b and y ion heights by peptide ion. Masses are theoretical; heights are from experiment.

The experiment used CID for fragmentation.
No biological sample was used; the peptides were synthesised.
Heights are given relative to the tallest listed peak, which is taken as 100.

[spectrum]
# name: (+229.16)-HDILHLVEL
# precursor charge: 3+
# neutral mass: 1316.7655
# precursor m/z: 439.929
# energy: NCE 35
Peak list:
picco 132.102: 3 <y1>
picco 261.145: 3 <y2>
picco 298.174: 2 <b3^2>
picco 418.766: 2 <y7^2>
picco 423.245: 6 <b5^2>
picco 479.787: 11 <b6^2>
picco 529.321: 38 <b7^2>
picco 593.843: 100 <b8^2>
picco 595.340: 12 <b3>

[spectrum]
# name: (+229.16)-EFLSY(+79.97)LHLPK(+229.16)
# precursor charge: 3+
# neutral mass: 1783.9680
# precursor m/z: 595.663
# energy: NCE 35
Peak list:
picco 293.710: 2 <y3^2>
picco 359.213: 1 <b1>
picco 362.239: 2 <y4^2>
picco 376.276: 10 <y1>
picco 473.328: 100 <y2>
picco 506.281: 2 <b2>
picco 540.296: 1 <y6^2>
picco 583.812: 5 <y7^2>
picco 586.413: 39 <y3>
picco 600.289: 50 <b7^2>
picco 619.365: 7 <b3>
picco 656.831: 59 <b8^2>
picco 705.357: 1 <b9^2>
picco 706.397: 2 <b4>
picco 713.888: 1 <y9^2>
picco 723.471: 3 <y4>
picco 949.427: 4 <b5>
picco 1062.511: 19 <b6>

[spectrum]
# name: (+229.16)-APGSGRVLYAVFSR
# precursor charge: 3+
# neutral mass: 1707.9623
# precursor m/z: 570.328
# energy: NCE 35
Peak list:
picco 175.119: 4 <y1>
picco 262.151: 2 <y2>
picco 301.207: 18 <b1>
picco 378.222: 33 <b6^2>
picco 409.219: 6 <y3>
picco 428.240: 3 <y7^2>
picco 455.282: 7 <b3>
picco 484.298: 5 <b8^2>
picco 508.288: 10 <y4>
picco 542.314: 6 <b4>
picco 555.825: 9 <y9^2>
picco 579.325: 17 <y5>
picco 584.335: 1 <y10^2>
picco 599.335: 6 <b5>
picco 601.348: 31 <b10^2>
picco 627.851: 1 <y11^2>
picco 650.882: 72 <b11^2>
picco 656.362: 4 <y12^2>
picco 704.888: 100 <y13^2>
picco 724.417: 20 <b12^2>
picco 742.388: 24 <y6>
picco 767.933: 27 <b13^2>
picco 855.472: 14 <y7>
picco 954.541: 16 <y8>
picco 1201.689: 2 <b10>
picco 1300.757: 1 <b11>

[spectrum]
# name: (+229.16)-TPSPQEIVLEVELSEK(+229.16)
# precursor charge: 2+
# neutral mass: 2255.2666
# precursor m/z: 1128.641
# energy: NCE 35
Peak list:
picco 331.218: 21 <b1>
picco 376.276: 42 <y1>
picco 505.318: 24 <y2>
picco 515.303: 28 <b3>
picco 588.340: 1 <y8^2>
picco 592.350: 60 <y3>
picco 612.355: 2 <b4>
picco 694.416: 1 <y10^2>
picco 705.434: 70 <y4>
picco 740.414: 30 <b5>
picco 822.966: 5 <y12^2>
picco 834.477: 78 <y5>
picco 869.457: 69 <b6>
picco 871.493: 23 <y13^2>
picco 915.009: 2 <y14^2>
picco 933.545: 96 <y6>
picco 963.535: 23 <y15^2>
picco 982.541: 57 <b7>
picco 1062.588: 84 <y7>
picco 1081.609: 62 <b8>
picco 1175.672: 100 <y8>
picco 1194.693: 34 <b9>
picco 1274.740: 85 <y9>
picco 1323.736: 50 <b10>
picco 1387.825: 46 <y10>
picco 1422.804: 30 <b11>
picco 1516.867: 19 <y11>
picco 1551.847: 35 <b12>
picco 1644.926: 4 <y12>
picco 1664.931: 18 <b13>
picco 1741.979: 32 <y13>
picco 1751.963: 5 <b14>
picco 1829.010: 7 <y14>
picco 1881.005: 7 <b15>
picco 1926.063: 74 <y15>

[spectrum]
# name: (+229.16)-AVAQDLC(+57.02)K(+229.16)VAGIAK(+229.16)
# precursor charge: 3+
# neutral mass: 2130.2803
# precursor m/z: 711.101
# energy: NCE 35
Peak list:
picco 301.207: 21 <b1>
picco 376.276: 24 <y1>
picco 400.276: 24 <b2>
picco 447.313: 32 <y2>
picco 471.313: 15 <b3>
picco 560.397: 10 <y3>
picco 572.895: 16 <y7^2>
picco 599.371: 15 <b4>
picco 617.418: 49 <y4>
picco 652.910: 19 <y8^2>
picco 672.889: 64 <b8^2>
picco 688.456: 64 <y5>
picco 714.398: 20 <b5>
picco 722.423: 45 <b9^2>
picco 757.942: 60 <b10^2>
picco 766.965: 14 <y10^2>
picco 786.453: 40 <b11^2>
picco 787.524: 32 <y6>
picco 827.482: 9 <b6>
picco 830.995: 12 <y11^2>
picco 842.995: 34 <b12^2>
picco 866.513: 44 <y12^2>
picco 878.513: 23 <b13^2>
picco 916.047: 40 <y13^2>
picco 987.513: 100 <b7>
picco 1144.782: 3 <y7>
picco 1304.812: 2 <y8>
picco 1417.896: 1 <y9>
picco 1514.876: 1 <b10>

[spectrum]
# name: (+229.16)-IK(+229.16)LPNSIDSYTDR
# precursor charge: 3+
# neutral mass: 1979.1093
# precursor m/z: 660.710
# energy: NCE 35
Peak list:
picco 343.254: 5 <b1>
picco 350.760: 19 <b2^2>
picco 407.302: 30 <b3^2>
picco 455.828: 2 <b4^2>
picco 512.850: 17 <b5^2>
picco 554.257: 1 <y4>
picco 556.366: 19 <b6^2>
picco 584.267: 4 <y10^2>
picco 612.908: 12 <b7^2>
picco 641.289: 67 <y5>
picco 670.421: 100 <b8^2>
picco 700.512: 4 <b2>
picco 713.937: 16 <b9^2>
picco 756.316: 12 <y6>
picco 795.469: 9 <b10^2>
picco 813.596: 8 <b3>
picco 819.438: 17 <y12^2>
picco 845.993: 7 <b11^2>
picco 869.400: 4 <y7>
picco 903.506: 93 <b12^2>
picco 956.432: 6 <y8>
picco 1070.475: 2 <y9>
picco 1111.724: 1 <b6>
picco 1167.528: 14 <y10>
picco 1280.612: 2 <y11>

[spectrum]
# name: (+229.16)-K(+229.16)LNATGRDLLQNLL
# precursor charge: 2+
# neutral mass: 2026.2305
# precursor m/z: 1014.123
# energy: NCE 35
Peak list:
picco 487.287: 2 <y4>
picco 571.830: 2 <y10^2>
picco 587.428: 15 <b1>
picco 600.372: 9 <y5>
picco 657.898: 38 <b8^2>
picco 700.512: 9 <b2>
picco 713.456: 4 <y6>
picco 714.440: 7 <b9^2>
picco 814.555: 11 <b3>
picco 828.483: 4 <y7>
picco 835.012: 21 <b11^2>
picco 885.592: 7 <b4>
picco 892.033: 89 <b12^2>
picco 948.575: 100 <b13^2>
picco 984.584: 10 <y8>
picco 986.640: 12 <b5>
picco 1041.605: 8 <y9>
picco 1043.661: 3 <b6>
picco 1142.653: 7 <y10>
picco 1199.762: 3 <b7>
picco 1213.690: 5 <y11>
picco 1314.789: 10 <b8>
picco 1327.733: 10 <y12>
picco 1427.873: 2 <b9>
picco 1440.817: 12 <y13>
picco 1540.958: 4 <b10>
picco 1669.016: 1 <b11>

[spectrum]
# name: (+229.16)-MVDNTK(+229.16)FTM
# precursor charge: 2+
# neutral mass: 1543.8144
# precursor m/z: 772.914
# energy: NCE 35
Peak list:
picco 361.211: 21 <b1>
picco 460.279: 13 <b2>
picco 574.331: 34 <b6^2>
picco 575.306: 100 <b3>
picco 592.813: 2 <y8^2>
picco 647.865: 37 <b7^2>
picco 689.349: 27 <b4>
picco 698.389: 50 <b8^2>
picco 755.432: 16 <y4>
picco 790.397: 5 <b5>
picco 856.480: 8 <y5>
picco 970.523: 83 <y6>
picco 1085.550: 24 <y7>
picco 1147.655: 1 <b6>
picco 1184.618: 26 <y8>

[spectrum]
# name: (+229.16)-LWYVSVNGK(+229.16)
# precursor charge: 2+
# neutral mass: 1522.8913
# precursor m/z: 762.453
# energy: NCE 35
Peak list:
picco 343.254: 48 <b1>
picco 376.276: 13 <y1>
picco 433.297: 20 <y2>
picco 498.290: 2 <y7^2>
picco 529.334: 54 <b2>
picco 547.340: 45 <y3>
picco 646.409: 24 <y4>
picco 692.397: 74 <b3>
picco 733.441: 100 <y5>
picco 791.465: 50 <b4>
picco 832.509: 59 <y6>
picco 878.497: 26 <b5>
picco 977.566: 13 <b6>
picco 995.572: 63 <y7>
picco 1091.609: 11 <b7>
picco 1148.630: 5 <b8>
picco 1181.652: 70 <y8>

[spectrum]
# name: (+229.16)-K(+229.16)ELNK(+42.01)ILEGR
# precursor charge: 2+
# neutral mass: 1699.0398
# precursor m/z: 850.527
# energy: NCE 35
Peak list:
picco 361.183: 6 <y3>
picco 474.267: 20 <y4>
picco 557.317: 94 <y9^2>
picco 587.351: 59 <y5>
picco 613.897: 100 <b6^2>
picco 670.439: 75 <b7^2>
picco 716.471: 45 <b2>
picco 734.961: 46 <b8^2>
picco 757.457: 19 <y6>
picco 763.471: 38 <b9^2>
picco 829.555: 36 <b3>
picco 871.500: 14 <y7>
picco 943.598: 21 <b4>
picco 984.584: 48 <y8>
picco 1113.626: 77 <y9>
picco 1226.787: 36 <b6>
picco 1339.871: 22 <b7>
picco 1468.914: 60 <b8>
picco 1525.935: 23 <b9>

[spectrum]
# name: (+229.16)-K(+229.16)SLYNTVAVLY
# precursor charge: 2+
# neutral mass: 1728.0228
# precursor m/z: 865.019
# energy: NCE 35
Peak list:
picco 532.829: 2 <b5^2>
picco 583.353: 8 <b6^2>
picco 587.428: 1 <b1>
picco 632.887: 18 <b7^2>
picco 668.405: 79 <b8^2>
picco 717.940: 100 <b9^2>
picco 774.482: 33 <b10^2>
picco 1264.767: 2 <b7>
picco 1335.804: 2 <b8>

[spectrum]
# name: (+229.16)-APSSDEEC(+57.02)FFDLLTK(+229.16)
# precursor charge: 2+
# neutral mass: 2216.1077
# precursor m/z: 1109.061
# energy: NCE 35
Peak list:
picco 376.276: 18 <y1>
picco 398.260: 1 <b2>
picco 477.323: 36 <y2>
picco 485.292: 4 <b3>
picco 572.324: 6 <b4>
picco 590.407: 30 <y3>
picco 687.351: 63 <b5>
picco 703.492: 100 <y4>
picco 816.394: 18 <b6>
picco 818.518: 27 <y5>
picco 945.436: 27 <b7>
picco 958.961: 45 <y14^2>
picco 965.587: 27 <y6>
picco 1112.655: 12 <y7>
picco 1252.535: 14 <b9>
picco 1272.686: 26 <y8>
picco 1399.604: 13 <b10>
picco 1401.729: 18 <y9>
picco 1514.631: 89 <b11>
picco 1530.771: 45 <y10>
picco 1627.715: 18 <b12>
picco 1645.798: 5 <y11>
picco 1732.830: 5 <y12>
picco 1740.799: 18 <b13>
picco 1819.862: 3 <y13>
picco 1841.847: 5 <b14>
picco 1916.915: 45 <y14>

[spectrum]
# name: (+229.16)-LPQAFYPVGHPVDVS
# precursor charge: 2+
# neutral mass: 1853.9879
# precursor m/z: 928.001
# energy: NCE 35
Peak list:
picco 343.254: 10 <b1>
picco 516.266: 14 <y5>
picco 568.366: 3 <b3>
picco 639.403: 5 <b4>
picco 653.325: 2 <y6>
picco 670.372: 29 <b10^2>
picco 710.347: 5 <y7>
picco 718.898: 5 <b11^2>
picco 756.878: 2 <y14^2>
picco 768.432: 22 <b12^2>
picco 786.471: 17 <b5>
picco 825.946: 100 <b13^2>
picco 875.480: 77 <b14^2>
picco 906.468: 13 <y9>
picco 949.534: 37 <b6>
picco 1046.587: 2 <b7>
picco 1069.531: 5 <y10>
picco 1145.656: 20 <b8>
picco 1202.677: 19 <b9>
picco 1216.600: 2 <y11>
picco 1287.637: 1 <y12>
picco 1339.736: 36 <b10>
picco 1512.748: 16 <y14>

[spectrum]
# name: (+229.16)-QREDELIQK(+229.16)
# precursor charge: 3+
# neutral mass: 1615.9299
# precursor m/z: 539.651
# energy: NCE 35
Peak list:
picco 257.669: 3 <b2^2>
picco 309.213: 1 <y3^2>
picco 322.190: 4 <b3^2>
picco 358.229: 1 <b1>
picco 376.276: 15 <y1>
picco 379.703: 100 <b4^2>
picco 430.276: 5 <y5^2>
picco 444.225: 29 <b5^2>
picco 487.790: 13 <y6^2>
picco 500.767: 24 <b6^2>
picco 504.334: 34 <y2>
picco 557.309: 20 <b7^2>
picco 617.418: 11 <y3>
picco 621.338: 15 <b8^2>
picco 630.361: 6 <y8^2>
picco 730.502: 49 <y4>
picco 758.399: 2 <b4>
picco 859.545: 23 <y5>
picco 887.442: 1 <b5>
picco 974.572: 1 <y6>
picco 1000.526: 3 <b6>
picco 1113.610: 2 <b7>